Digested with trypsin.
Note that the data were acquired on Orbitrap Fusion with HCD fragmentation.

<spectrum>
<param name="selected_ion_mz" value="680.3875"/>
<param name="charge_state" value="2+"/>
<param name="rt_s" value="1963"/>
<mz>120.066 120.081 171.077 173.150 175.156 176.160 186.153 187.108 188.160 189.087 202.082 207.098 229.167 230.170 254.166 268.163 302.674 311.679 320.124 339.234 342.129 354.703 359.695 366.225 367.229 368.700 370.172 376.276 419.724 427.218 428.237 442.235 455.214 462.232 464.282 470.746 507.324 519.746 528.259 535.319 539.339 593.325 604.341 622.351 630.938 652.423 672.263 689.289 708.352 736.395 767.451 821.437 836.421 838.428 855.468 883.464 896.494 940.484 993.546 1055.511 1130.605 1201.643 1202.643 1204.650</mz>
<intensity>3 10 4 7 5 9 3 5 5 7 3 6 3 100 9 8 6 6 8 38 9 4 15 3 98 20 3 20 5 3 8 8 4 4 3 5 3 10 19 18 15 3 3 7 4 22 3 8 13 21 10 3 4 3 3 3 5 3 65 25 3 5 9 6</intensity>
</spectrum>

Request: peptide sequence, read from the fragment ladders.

Precursor m/z 680.3875 at 2+ works out to 1358.760 Da neutral mass.

The y ions, taken from the C-terminus, build up from water plus a proton (19.018):
y1 376.276: +357.258 = K(+229.16)
y2 539.339: +163.063 = Y
y3 652.423: +113.084 = L/I
y4 767.451: +115.028 = D
y5 896.494: +129.043 = E
y6 993.546: +97.052 = P
From the final y ion to the whole peptide (MH+): 366.22 = H with the terminal +229.16

The b ions, taken from the N-terminus, build up from a proton (1.007):
b1 367.229: +366.222 = H with the terminal +229.16
b2 464.282: +97.053 = P
b3 593.325: +129.043 = E
b4 708.352: +115.027 = D
b5 821.437: +113.085 = L/I
What remains between the final b ion and the whole peptide (MH+, less water)? 520.32 = a gap that may be K(+229.16) + Y (this step gives no order)

The matching peptide is [TMT6plex]-HPEDLYK[TMT6plex]; 1358.760 Da is its calculated mass. The steps do not tell L from I, so the letters chosen there are not shown by the ladders.

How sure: confident
Peaks accounted for:
230.170 → intact tag
339.234 → a1
342.129 → int PED
367.229 → b1
376.276 → y1
455.214 → int PEDL
464.282 → b2
539.339 → y2
593.325 → b3
652.423 → y3
708.352 → b4
767.451 → y4
821.437 → b5
896.494 → y5
993.546 → y6